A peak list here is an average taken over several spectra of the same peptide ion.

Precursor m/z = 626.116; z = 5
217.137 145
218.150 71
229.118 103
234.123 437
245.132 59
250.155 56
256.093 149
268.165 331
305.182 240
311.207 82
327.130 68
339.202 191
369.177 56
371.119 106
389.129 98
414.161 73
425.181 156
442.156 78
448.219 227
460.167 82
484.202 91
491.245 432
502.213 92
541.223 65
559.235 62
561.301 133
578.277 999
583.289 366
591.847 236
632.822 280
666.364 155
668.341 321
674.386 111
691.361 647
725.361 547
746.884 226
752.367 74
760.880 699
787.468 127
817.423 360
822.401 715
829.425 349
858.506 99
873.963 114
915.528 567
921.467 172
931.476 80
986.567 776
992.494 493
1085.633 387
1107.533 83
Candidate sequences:
#1 NPRPTRAEAGDVANAILDGTDAVMLSGESAK (secure)
Mods: none
Matched intensity: 52%
Backbone bonds with an ion: 16 of 30
Taxon: Escherichia coli
Assignments:
218.15	y2
305.18	y3
491.25	y5
578.28	y6
691.36	y7
822.40	y8
921.47	y9
1107.53	y11
583.29	b11 2+
632.82	b12 2+
668.34	b13 2+
725.36	b14 2+
760.88	b15 2+
817.42	b16 2+
873.96	b17 2+
931.48	b18 2+
752.37	b15-NH3 2+
217.14	internal-ML-CO
229.12	internal-LD
245.13	internal-ML
389.13	internal-DGTD

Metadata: The analysed material came from Escherichia coli. Fragmentation was carried out by HCD.